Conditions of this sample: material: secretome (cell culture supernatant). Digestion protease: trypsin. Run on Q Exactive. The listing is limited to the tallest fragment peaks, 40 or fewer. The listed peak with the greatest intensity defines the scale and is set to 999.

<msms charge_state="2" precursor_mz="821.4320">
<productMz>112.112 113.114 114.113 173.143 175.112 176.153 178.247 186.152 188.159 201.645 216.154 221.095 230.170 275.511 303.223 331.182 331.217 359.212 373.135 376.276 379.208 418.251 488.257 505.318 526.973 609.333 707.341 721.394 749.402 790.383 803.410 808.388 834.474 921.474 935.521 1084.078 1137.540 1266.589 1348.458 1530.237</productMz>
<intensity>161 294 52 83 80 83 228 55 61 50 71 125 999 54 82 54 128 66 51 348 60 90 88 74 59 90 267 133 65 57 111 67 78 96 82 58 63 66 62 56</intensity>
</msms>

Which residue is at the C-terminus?
Lysine, symbol K.

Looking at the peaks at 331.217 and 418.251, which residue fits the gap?
A difference of 87.034 is observed; it matches serine (S), residue mass 87.032.

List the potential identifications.
[TMT6plex]-TSSSDTLSEEK[TMT6plex], probability 99%

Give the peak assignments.
376.276  y1
505.318  y2
721.394  y4
834.474  y5
935.521  y6
331.217  b1
418.251  b2
707.341  b5
808.388  b6
921.474  b7
1137.540  b9
1266.589  b10
790.383  b6-H2O
303.223  a1
230.170  tag ion